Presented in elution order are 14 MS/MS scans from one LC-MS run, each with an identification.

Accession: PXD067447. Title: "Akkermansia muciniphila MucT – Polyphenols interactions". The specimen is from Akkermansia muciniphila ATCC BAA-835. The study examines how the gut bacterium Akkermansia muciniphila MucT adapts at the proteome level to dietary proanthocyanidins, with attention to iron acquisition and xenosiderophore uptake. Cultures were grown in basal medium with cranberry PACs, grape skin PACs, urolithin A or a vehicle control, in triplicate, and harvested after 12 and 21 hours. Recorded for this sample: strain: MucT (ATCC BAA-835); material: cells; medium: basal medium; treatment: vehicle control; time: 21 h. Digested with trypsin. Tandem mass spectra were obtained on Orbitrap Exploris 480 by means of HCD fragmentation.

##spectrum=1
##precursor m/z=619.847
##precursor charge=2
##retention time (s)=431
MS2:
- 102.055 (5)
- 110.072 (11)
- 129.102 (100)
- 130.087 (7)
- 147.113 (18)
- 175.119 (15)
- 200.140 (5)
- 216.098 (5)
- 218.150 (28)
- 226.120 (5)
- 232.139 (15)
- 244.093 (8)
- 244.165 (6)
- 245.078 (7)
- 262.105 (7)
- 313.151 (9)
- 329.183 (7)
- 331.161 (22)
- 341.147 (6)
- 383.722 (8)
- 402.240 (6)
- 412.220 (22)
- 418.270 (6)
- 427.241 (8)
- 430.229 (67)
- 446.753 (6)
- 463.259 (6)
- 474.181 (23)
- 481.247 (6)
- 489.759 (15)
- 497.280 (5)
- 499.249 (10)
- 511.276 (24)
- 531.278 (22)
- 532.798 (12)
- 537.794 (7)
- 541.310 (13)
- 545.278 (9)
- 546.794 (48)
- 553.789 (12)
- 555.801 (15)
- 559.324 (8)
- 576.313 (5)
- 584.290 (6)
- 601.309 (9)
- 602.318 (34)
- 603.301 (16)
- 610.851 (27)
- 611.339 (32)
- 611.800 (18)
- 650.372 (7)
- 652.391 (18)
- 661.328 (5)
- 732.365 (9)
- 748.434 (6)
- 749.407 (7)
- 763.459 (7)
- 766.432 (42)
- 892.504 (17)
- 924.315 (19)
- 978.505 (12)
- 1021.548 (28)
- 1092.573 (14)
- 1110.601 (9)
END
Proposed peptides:
- HVREKIEEAK	99%
Calculated mass: 1237.6779 Da
Order taken from the database: H1-K5
Interpreted peaks:
147.113: y1 +K
218.150: y2 +A
650.372: b5
763.459: b6 +I
892.504: b7 +E
446.753: b7^2+
1021.548: b8 +E
511.276: b8^2+
1092.573: b9 +A
546.794: b9^2+
129.102: y1-H2O
130.087: y1-NH3
200.140: y2-H2O
329.183: y3-H2O
537.794: b9-H2O^2+
611.339: parent-NH3^2+
102.055: imm(E)
110.072: imm(H)

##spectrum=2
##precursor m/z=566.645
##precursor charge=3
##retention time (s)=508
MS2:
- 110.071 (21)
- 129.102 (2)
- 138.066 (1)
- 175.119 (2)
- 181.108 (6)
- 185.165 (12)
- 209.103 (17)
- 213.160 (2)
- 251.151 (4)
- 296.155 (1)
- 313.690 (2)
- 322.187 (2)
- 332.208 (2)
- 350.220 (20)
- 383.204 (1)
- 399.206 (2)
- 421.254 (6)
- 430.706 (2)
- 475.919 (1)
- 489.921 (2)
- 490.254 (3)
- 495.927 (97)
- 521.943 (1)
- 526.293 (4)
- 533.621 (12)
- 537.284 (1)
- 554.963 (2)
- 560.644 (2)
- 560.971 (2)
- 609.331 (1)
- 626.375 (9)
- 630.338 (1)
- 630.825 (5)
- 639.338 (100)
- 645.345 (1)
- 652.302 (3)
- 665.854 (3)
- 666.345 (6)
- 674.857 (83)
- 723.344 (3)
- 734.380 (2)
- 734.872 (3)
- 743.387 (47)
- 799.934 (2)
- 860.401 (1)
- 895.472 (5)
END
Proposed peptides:
- VLHAPERPGDVKHSR	99%
Calculated mass: 1696.9121 Da
Order taken from the database: P5-E6, P8-D10, V11-K12, H13-S14
Interpreted peaks:
175.119: y1 +R
399.206: y3 +HS
626.375: y5 +VK
313.690: y5^2+
895.472: y8 +PGD
526.293: y9^2+ +R
639.338: y11^2+ +PE
674.857: y12^2+ +A
743.387: y13^2+ +H
495.927: y13^3+
799.934: y14^2+ +L
533.621: y14^3+
213.160: b2 +VL
350.220: b3 +H
421.254: b4 +A
630.338: y11-H2O^2+
630.825: y11-NH3^2+
665.854: y12-H2O^2+
666.345: y12-NH3^2+
734.380: y13-H2O^2+
734.872: y13-NH3^2+
332.208: b3-H2O
185.165: a2
560.644: parent-H2O^3+
560.971: parent-NH3^3+
181.108: int. HA-CO
209.103: int. HA
251.151: int. LH
322.187: int. LHA
383.204: int. PER
652.302: int. PERPGD
110.071: imm(H)

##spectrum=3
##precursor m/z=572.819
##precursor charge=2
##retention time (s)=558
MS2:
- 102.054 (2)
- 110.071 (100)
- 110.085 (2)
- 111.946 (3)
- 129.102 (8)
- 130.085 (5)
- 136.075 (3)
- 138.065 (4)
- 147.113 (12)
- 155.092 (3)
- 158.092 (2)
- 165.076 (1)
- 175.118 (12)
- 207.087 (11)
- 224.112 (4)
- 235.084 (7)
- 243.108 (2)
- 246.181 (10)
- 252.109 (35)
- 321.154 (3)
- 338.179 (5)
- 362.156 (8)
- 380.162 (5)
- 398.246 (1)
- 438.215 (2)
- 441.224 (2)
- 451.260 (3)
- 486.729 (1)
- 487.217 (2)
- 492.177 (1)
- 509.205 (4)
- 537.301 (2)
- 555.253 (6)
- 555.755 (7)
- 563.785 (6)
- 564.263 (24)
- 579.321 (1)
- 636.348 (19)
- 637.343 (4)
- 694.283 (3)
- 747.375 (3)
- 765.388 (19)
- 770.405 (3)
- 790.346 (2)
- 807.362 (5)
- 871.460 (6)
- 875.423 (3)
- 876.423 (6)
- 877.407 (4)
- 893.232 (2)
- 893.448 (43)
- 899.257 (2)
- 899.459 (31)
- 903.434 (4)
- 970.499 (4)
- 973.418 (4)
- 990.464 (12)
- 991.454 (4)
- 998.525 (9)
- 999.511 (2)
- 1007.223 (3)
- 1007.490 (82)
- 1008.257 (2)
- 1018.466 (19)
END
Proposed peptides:
- AGIRPSTSEVK	90%
Calculated mass: 1143.6248 Da
Order taken from the database: G2-E9
Interpreted peaks:
147.113: y1 +K
246.181: y2 +V
537.301: y10^2+
899.459: b9
998.525: b10 +V
129.102: y1-H2O
130.085: y1-NH3
441.224: b9-H2O^2+
871.460: a9
102.054: imm(E)
Likely interfering peptide: HNQEGQLYR/2 at m/z 572.78, with y1 175.118, b2 252.109, y4 579.321, y5 636.348, y6 765.388, y7 893.448, y8 1007.490

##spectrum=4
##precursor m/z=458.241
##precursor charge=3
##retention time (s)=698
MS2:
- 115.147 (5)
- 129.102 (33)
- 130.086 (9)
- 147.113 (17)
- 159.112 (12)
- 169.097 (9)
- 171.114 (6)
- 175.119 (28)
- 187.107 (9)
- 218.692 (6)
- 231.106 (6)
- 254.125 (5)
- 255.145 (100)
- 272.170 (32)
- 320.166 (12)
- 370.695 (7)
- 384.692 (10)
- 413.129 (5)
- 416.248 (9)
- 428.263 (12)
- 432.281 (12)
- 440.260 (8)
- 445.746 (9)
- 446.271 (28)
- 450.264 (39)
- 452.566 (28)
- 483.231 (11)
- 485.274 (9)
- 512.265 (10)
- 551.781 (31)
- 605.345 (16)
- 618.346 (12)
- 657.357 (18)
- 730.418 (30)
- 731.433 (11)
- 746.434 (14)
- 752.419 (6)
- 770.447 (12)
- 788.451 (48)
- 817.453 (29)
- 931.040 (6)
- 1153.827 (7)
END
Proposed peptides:
- NRPDREPSVFR	99%
Calculated mass: 1371.7007 Da
Order taken from the database: N1-R2, P3-D4, P7-F10
Interpreted peaks:
175.119: y1 +R
605.345: y5
445.746: y7^2+ +RE
551.781: y9^2+ +PD
483.231: b4
320.166: b5^2+ +R
384.692: b6^2+ +E
254.125: b2-NH3
452.566: parent-NH3^3+

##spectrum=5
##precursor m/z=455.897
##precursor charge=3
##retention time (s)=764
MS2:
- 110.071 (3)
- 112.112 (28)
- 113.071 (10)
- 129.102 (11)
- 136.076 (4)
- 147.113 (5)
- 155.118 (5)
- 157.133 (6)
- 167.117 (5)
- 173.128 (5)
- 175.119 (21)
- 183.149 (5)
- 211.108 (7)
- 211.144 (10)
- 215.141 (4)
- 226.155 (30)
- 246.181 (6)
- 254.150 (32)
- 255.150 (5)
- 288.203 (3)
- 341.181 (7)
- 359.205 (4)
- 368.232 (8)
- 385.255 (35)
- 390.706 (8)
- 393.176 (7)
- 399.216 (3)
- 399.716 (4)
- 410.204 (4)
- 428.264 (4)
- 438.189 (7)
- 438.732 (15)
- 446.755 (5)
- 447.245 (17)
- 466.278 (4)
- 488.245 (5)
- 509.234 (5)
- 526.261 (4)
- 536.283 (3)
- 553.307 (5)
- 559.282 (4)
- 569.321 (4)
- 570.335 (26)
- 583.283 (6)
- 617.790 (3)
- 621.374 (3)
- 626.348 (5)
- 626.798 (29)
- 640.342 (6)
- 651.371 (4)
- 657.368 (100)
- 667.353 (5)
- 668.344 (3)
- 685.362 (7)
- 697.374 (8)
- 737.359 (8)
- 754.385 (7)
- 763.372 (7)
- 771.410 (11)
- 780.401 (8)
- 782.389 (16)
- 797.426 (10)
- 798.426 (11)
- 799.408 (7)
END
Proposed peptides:
- LSERFSSAESPR	90%
Calculated mass: 1364.6684 Da
Order taken from the database: E3-S7, S10-P11
Interpreted peaks:
175.119: y1 +R
359.205: y3 +SP
488.245: y4 +E
559.282: y5 +A
583.283: y10^2+
626.798: y11^2+ +S
617.790: y11-H2O^2+
173.128: a2

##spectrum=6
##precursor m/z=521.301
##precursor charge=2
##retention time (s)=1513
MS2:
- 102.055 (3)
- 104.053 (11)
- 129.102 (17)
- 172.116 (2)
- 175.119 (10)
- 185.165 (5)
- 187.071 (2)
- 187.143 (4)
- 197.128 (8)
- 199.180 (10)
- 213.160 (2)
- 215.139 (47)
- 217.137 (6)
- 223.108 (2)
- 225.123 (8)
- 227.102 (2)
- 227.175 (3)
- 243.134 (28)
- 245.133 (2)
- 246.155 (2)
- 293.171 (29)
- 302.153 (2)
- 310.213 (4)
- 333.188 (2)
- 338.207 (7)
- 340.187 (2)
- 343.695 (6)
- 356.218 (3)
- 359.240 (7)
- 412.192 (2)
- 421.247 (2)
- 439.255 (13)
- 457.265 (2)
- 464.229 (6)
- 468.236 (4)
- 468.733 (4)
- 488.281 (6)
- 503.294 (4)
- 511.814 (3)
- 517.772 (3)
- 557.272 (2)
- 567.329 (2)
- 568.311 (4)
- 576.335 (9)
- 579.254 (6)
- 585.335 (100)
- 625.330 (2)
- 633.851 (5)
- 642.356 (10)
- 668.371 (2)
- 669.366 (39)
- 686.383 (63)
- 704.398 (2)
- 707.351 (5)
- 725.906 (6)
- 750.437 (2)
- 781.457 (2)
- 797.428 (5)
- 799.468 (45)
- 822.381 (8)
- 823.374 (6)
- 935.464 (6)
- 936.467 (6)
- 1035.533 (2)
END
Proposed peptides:
- ELITPELAR	99%
Calculated mass: 1040.5866 Da
Order taken from the database: E1-L2
Interpreted peaks:
175.119: y1 +R
246.155: y2 +A
359.240: y3 +L
488.281: y4 +E
585.335: y5 +P
293.171: y5^2+
686.383: y6 +T
343.695: y6^2+
799.468: y7 +I
243.134: b2 +EL
356.218: b3 +I
457.265: b4 +T
567.329: y5-H2O
568.311: y5-NH3
668.371: y6-H2O
781.457: y7-H2O
225.123: b2-H2O
338.207: b3-H2O
439.255: b4-H2O
102.055: a1
215.139: a2
199.180: int. LI-CO
227.102: int. PE
227.175: int. LI
340.187: int. PEL
Likely interfering peptide: MIKGEGQGMLVLDKDMSAR/4 at m/z 520.52, with b2 245.133, y3 333.188, y4 464.229, y5 579.254, y6 707.351, y7 822.381, y8 935.464

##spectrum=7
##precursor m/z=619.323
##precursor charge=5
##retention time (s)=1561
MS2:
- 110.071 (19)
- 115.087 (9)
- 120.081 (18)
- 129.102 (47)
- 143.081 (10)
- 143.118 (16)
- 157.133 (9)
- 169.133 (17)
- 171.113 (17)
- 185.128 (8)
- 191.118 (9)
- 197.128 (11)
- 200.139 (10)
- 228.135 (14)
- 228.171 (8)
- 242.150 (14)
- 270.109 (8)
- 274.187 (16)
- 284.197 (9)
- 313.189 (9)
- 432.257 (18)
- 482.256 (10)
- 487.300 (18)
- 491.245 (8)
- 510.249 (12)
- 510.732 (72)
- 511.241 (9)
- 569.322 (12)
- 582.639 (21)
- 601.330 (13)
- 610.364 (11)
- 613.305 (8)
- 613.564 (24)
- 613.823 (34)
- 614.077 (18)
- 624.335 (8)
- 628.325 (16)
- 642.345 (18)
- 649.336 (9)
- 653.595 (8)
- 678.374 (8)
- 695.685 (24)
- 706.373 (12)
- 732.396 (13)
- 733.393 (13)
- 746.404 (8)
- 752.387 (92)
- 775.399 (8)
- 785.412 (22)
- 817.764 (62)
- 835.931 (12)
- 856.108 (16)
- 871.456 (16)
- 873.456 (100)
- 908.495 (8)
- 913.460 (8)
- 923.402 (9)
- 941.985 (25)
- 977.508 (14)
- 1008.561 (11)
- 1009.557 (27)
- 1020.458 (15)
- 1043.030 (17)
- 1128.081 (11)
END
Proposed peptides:
- IGIAATDPVGIMAHPVETIHRHQTDGISR	90%
Calculated mass: 3091.5985 Da
Order taken from the database: I1-G2, A4-T6, G10-I11, P15-V16, E17-R21, H22-D25, G26-R29
Interpreted peaks:
432.257: y4
913.460: y8
775.399: y13^2+
873.456: y15^2+ +PV
582.639: y15^3+
941.985: y16^2+ +H
628.325: y16^3+
977.508: y17^2+ +A
1043.030: y18^2+ +M
695.685: y18^3+
1128.081: y20^2+ +GI
752.387: y20^3+
785.412: y21^3+ +V
817.764: y22^3+ +P
856.108: y23^3+ +D
171.113: b2 +IG
284.197: b3 +I
642.345: b7
1008.561: b11
624.335: b7-H2O
143.118: a2
115.087: int. AA-CO
143.081: int. AA
157.133: int. IA-CO
169.133: int. PV-CO
185.128: int. IA
197.128: int. PV
242.150: int. GIA
313.189: int. GIAA
110.071: imm(H)

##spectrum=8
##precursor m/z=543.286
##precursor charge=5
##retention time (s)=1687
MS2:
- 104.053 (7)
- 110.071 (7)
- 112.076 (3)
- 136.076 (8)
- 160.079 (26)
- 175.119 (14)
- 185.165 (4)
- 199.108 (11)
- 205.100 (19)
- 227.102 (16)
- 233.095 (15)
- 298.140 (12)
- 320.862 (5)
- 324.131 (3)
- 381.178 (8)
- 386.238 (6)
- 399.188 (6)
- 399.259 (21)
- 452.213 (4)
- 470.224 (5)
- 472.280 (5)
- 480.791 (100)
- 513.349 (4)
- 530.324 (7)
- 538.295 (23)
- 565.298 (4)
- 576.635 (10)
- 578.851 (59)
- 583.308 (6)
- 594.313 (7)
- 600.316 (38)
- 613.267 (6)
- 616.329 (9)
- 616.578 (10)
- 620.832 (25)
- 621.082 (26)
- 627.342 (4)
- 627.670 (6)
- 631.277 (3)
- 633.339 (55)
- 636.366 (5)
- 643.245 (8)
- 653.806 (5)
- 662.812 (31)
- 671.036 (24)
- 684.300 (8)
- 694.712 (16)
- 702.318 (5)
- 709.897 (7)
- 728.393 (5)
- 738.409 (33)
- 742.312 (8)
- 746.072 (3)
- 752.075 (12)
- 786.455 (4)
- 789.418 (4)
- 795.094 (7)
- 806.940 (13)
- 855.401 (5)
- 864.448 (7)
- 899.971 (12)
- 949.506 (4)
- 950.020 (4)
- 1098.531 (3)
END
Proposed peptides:
- MTPEATALVADHGFDPVYGARPLKR	99%
Calculated mass: 2711.3854 Da
Order taken from the database: M1-T2, G19-R21, P22-K24
Interpreted peaks:
175.119: y1 +R
513.349: y4 +PLK
399.259: y7^2+ +GAR
480.791: y8^2+ +Y
320.862: y8^3+
530.324: y9^2+ +V
578.851: y10^2+ +P
386.238: y10^3+
636.366: y11^2+ +D
709.897: y12^2+ +F
738.409: y13^2+ +G
806.940: y14^2+ +H
538.295: y14^3+
864.448: y15^2+ +D
576.635: y15^3+
899.971: y16^2+ +A
600.316: y16^3+
949.506: y17^2+ +V
633.339: y17^3+
671.036: y18^3+ +L
694.712: y19^3+ +A
728.393: y20^3+ +T
752.075: y21^3+ +A
795.094: y22^3+ +E
233.095: b2 +MT
631.277: b6
702.318: b7 +A
472.280: y8-NH3^2+
613.267: b6-H2O
684.300: b7-H2O
205.100: a2
199.108: int. TP
227.102: int. PE
298.140: int. PEA
324.131: int. ADH
399.188: int. TPEA
470.224: int. PEATA
583.308: int. PEATAL
104.053: imm(M)
110.071: imm(H)
136.076: imm(Y)

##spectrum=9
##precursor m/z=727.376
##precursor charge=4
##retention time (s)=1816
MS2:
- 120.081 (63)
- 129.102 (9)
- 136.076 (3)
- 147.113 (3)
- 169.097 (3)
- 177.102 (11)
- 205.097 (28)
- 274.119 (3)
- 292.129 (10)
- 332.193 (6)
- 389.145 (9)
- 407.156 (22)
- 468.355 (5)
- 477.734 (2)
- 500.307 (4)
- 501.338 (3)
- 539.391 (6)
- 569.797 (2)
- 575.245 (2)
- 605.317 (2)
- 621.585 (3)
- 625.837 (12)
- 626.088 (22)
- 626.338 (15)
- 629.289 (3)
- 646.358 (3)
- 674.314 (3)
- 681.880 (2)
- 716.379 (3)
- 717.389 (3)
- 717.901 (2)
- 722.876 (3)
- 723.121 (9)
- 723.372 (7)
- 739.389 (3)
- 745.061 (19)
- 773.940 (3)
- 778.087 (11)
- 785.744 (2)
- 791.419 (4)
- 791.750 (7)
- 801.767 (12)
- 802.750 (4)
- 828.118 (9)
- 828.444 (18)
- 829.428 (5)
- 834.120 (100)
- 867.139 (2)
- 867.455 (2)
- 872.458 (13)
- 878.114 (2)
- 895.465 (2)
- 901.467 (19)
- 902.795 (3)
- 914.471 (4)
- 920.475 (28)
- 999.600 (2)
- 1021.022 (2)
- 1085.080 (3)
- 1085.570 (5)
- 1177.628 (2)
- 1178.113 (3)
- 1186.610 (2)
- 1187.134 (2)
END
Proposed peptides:
- FGSDPAVSQERADIAAYEAAVRAAKGQK	99%
Calculated mass: 2905.4682 Da
Order taken from the database: S8-D13, Y17-E18, A19-K25
Interpreted peaks:
147.113: y1 +K
332.193: y3 +GQ
999.600: y10
500.307: y10^2+
646.358: y12^2+ +YE
681.880: y13^2+ +A
717.389: y14^2+ +A
773.940: y15^2+ +I
745.061: y21^3+
778.087: y22^3+ +V
801.767: y23^3+ +A
834.120: y24^3+ +P
872.458: y25^3+ +D
901.467: y26^3+ +S
920.475: y27^3+ +G
205.097: b2 +FG
292.129: b3 +S
407.156: b4 +D
575.245: b6 +PA
674.314: b7 +V
878.114: b26^3+
129.102: y1-H2O
274.119: b3-H2O
389.145: b4-H2O
177.102: a2
722.876: parent-H2O^4+
723.121: parent-NH3^4+
169.097: int. PA
120.081: imm(F)
136.076: imm(Y)
723.372: parent-NH3^4+ 13C

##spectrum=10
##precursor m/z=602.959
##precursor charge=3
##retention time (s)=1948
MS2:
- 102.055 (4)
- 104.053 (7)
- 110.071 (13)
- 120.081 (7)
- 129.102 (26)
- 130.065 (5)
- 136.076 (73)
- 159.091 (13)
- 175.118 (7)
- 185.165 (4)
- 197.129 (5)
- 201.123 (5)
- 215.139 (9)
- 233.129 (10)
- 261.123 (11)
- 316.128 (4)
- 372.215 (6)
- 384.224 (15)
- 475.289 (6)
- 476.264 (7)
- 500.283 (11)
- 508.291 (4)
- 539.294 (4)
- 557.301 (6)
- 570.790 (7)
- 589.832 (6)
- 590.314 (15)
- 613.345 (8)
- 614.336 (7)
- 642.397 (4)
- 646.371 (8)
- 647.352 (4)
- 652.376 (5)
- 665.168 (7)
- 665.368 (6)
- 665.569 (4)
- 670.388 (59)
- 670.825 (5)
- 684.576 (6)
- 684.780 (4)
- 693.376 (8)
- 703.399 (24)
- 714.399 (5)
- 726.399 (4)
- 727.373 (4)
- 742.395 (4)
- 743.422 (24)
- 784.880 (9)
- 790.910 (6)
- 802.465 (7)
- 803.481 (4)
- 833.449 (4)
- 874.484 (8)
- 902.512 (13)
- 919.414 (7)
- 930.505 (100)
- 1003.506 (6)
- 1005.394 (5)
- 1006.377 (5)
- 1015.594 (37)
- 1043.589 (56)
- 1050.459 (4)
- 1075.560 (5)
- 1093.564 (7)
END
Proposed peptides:
- MKEEDWDAVLDTNLK	90%
Calculated mass: 1805.8506 Da
Order taken from the database: M1-A8, T12-K15
Interpreted peaks:
475.289: y4
590.314: y5 +D
703.399: y6 +L
802.465: y7 +V
1005.394: b8
129.102: y1-H2O
102.055: imm(E)
104.053: imm(M)
159.091: imm(W)

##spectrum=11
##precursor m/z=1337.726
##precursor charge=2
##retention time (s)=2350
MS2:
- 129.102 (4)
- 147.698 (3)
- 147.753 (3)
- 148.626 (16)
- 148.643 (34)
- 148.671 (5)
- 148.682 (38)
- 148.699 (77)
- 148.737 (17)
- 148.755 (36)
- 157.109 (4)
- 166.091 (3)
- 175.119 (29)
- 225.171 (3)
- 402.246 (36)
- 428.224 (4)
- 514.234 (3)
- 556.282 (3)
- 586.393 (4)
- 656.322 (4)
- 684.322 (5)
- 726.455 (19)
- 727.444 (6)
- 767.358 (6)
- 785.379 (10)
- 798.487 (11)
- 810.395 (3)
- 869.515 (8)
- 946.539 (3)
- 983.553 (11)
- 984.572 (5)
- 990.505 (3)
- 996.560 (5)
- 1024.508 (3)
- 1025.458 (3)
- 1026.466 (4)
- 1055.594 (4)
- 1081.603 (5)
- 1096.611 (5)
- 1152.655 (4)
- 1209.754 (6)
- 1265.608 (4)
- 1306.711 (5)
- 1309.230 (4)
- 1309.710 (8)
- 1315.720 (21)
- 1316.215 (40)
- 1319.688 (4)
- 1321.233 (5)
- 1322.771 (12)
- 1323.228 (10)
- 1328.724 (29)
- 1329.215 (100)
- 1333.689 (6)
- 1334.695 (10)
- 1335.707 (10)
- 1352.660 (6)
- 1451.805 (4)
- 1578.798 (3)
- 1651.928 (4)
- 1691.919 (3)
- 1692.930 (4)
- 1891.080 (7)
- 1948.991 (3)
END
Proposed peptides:
- RILLTEQEILLSTSSGTGLMEGAVR	90%
Calculated mass: 2673.4371 Da
Order taken from the database: R1-E6, Q7-E8, T13-S15, G16-E21, G22-V24
Interpreted peaks:
175.119: y1 +R
402.246: y4 +GAV
990.505: y10
1265.608: y13 +TSS
1352.660: y14 +S
1578.798: y16 +LL
1691.919: y17 +I
1948.991: y19 +QE
726.455: b6
983.553: b8 +QE
157.109: y1-H2O
1328.724: parent-H2O^2+
1329.215: parent-NH3^2+
1692.930: y17 13C

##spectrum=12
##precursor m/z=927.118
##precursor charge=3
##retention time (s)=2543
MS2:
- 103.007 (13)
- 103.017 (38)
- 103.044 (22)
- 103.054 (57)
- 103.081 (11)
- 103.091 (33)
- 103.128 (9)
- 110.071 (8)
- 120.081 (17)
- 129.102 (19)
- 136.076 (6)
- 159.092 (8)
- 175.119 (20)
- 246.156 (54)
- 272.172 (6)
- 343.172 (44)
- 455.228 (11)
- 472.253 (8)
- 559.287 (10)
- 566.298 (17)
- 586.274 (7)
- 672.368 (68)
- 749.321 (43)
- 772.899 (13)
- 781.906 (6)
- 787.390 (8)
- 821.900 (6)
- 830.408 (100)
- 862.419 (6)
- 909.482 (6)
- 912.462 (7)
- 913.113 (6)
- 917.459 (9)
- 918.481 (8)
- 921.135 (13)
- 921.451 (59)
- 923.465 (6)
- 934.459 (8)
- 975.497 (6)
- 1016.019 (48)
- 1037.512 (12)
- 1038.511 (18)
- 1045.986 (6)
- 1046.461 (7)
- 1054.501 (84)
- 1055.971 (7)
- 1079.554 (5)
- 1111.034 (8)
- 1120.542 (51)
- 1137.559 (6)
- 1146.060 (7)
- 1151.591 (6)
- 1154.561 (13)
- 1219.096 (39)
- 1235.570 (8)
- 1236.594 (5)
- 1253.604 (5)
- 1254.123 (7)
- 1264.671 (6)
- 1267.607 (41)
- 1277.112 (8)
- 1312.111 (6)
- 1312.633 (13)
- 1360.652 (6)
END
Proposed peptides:
- RADYQDLIRGVAGEDWFDISPEAR	99%
Calculated mass: 2778.3362 Da
Order taken from the database: A2-D3, Q5-D6, G10-E14, P21-E22
Interpreted peaks:
175.119: y1 +R
246.156: y2 +A
472.253: y4 +PE
559.287: y5 +S
672.368: y6 +I
787.390: y7 +D
934.459: y8 +F
1120.542: y9 +W
1235.570: y10 +D
1016.019: y18^2+
1137.559: y20^2+ +QD
1219.096: y21^2+ +Y
1312.111: y23^2+ +AD
343.172: b3 +RAD
749.321: b6 +YQD
862.419: b7 +L
975.497: b8 +I
566.298: b9^2+ +R
772.899: b14^2+
830.408: b15^2+ +D
923.465: b16^2+ +W
1054.501: b18^2+ +FD
1111.034: b19^2+ +I
1154.561: b20^2+ +S
1267.607: b22^2+ +PE
455.228: y4-NH3
821.900: b15-NH3^2+
1045.986: b18-NH3^2+
1146.060: b20-NH3^2+
921.451: parent-NH3^3+
120.081: imm(F)
136.076: imm(Y)
159.092: imm(W)

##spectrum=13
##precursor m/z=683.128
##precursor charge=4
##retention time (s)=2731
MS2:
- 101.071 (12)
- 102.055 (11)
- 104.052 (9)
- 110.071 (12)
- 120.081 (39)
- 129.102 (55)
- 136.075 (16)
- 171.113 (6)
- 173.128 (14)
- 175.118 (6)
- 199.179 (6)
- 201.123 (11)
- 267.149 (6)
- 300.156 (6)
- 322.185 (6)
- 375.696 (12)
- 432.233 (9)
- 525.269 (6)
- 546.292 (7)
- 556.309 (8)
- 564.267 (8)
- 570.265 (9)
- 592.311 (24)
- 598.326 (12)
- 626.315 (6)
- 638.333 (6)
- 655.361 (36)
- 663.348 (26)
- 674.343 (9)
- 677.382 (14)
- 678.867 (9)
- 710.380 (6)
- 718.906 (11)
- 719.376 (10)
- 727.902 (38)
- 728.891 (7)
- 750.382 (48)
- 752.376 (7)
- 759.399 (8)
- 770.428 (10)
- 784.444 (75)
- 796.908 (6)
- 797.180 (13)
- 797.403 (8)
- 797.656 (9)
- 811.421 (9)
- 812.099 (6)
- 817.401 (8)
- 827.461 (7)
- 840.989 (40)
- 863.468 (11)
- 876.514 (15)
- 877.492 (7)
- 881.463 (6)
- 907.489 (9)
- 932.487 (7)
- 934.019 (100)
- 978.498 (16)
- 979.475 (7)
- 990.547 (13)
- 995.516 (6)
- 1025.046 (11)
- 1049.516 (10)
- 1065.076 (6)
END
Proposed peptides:
- LLAELRSRGDLETLLADLSAGMKEK	90%
Calculated mass: 2728.4793 Da
Order taken from the database: L1-A3, E4-D10, L11-E12, G21-K25
Interpreted peaks:
592.311: y5
663.348: y6 +A
750.382: y7 +S
375.696: y7^2+
863.468: y8 +L
432.233: y8^2+
978.498: y9 +D
1049.516: y10 +A
525.269: y10^2+
811.421: y22^3+
556.309: b10^2+
677.382: b12^2+ +LE
727.902: b13^2+ +T
784.444: b14^2+ +L
840.989: b15^2+ +L
876.514: b16^2+ +A
934.019: b17^2+ +D
990.547: b18^2+ +L
129.102: y1-H2O
718.906: b13-H2O^2+
719.376: b13-NH3^2+
199.179: a2
678.867: parent-NH3^4+
173.128: int. LS-CO
201.123: int. LS
300.156: int. LAD
102.055: imm(E)
104.052: imm(M)

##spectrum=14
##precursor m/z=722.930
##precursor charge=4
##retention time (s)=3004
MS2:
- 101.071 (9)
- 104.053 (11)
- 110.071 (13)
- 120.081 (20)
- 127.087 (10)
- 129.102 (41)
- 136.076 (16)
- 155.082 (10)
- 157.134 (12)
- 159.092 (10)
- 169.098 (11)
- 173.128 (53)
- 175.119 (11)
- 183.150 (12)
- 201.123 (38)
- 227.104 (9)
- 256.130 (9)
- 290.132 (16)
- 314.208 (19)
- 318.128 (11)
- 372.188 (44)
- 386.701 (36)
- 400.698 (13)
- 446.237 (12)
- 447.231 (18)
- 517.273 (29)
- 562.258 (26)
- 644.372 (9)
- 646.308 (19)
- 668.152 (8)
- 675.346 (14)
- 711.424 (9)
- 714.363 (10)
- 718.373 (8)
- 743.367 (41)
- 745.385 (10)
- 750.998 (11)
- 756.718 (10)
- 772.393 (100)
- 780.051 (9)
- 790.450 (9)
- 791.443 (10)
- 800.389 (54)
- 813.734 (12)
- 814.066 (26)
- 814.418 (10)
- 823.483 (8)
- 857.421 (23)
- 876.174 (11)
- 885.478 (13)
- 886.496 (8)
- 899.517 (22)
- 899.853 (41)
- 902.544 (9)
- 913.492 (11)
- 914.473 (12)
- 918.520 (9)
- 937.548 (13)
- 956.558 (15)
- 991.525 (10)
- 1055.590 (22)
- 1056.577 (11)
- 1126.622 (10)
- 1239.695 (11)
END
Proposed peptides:
- TVLVGPNGAGKSTLLKILAGIIPIDSGQR	90%
Calculated mass: 2887.6859 Da
Order taken from the database: T1-V2, V4-I17, G20-I21, S26-Q28
Interpreted peaks:
175.119: y1 +R
447.231: y4 +SGQ
562.258: y5 +D
675.346: y6 +I
772.393: y7 +P
386.701: y7^2+
885.478: y8 +I
1055.590: y10 +GI
1126.622: y11 +A
1239.695: y12 +L
201.123: b2 +TV
314.208: b3 +L
791.443: b9-H2O
173.128: a2
101.071: imm(Q)